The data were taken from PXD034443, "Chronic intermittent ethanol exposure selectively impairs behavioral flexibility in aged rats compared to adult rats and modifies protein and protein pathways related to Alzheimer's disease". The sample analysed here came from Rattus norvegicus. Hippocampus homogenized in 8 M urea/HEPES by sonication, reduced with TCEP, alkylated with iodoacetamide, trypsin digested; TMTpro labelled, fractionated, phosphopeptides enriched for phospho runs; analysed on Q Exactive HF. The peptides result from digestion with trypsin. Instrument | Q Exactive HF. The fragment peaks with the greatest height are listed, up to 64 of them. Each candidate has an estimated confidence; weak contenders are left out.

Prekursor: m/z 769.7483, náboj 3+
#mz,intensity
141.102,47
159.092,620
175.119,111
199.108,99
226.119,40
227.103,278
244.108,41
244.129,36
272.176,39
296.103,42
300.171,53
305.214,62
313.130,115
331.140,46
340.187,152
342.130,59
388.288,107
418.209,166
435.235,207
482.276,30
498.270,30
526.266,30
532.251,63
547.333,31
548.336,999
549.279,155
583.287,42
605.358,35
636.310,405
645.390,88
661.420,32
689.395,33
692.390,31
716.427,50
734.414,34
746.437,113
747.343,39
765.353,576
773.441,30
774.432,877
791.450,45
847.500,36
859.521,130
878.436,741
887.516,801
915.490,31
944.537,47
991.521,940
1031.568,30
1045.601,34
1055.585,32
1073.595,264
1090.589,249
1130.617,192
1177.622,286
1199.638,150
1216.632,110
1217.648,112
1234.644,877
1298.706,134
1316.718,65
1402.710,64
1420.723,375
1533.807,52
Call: K[TMTpro]DPELWGSVLLESNPYR
ID confidence: 99%
Error: -0.0 ppm
Share of listed intensity explained: 94%
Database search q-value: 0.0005
Source protein: Clathrin heavy chain 1 (Cltc, P11442)
Residues: 951-967
Taxon: Rattus norvegicus
Fragment assignments:
m/z 175.119: y(1)
m/z 435.235: y(3)
m/z 549.279: y(4)
m/z 636.310: y(5)
m/z 765.353: y(6)
m/z 878.436: y(7)
m/z 991.521: y(8)
m/z 1090.589: y(9)
m/z 1177.622: y(10)
m/z 1234.644: y(11)
m/z 1420.723: y(12)
m/z 1533.807: y(13)
m/z 548.336: b(2)
m/z 645.390: b(3)
m/z 774.432: b(4)
m/z 887.516: b(5)
m/z 1073.595: b(6)
m/z 1130.617: b(7)
m/z 1217.648: b(8)
m/z 1316.718: b(9)
m/z 418.209: y(3)-17
m/z 532.251: y(4)-17
m/z 747.343: y(6)-18
m/z 1216.632: y(11)-18
m/z 1402.710: y(12)-18
m/z 1055.585: b(6)-18
m/z 1199.638: b(8)-18
m/z 1298.706: b(9)-18
m/z 746.437: a(4)
m/z 859.521: a(5)
m/z 1045.601: a(6)
m/z 199.108: PE-28 internal
m/z 226.119: GSV-18 internal
m/z 227.103: PE internal
m/z 244.108: WG internal
m/z 244.129: GSV internal
m/z 272.176: LW-28 internal
m/z 300.171: LW internal
m/z 313.130: WGS-18 internal
m/z 331.140: WGS internal
m/z 340.187: PEL internal
m/z 342.130: DPE internal
m/z 526.266: PELW internal
m/z 583.287: PELWG internal
m/z 159.092: imm W
m/z 305.214: whole tag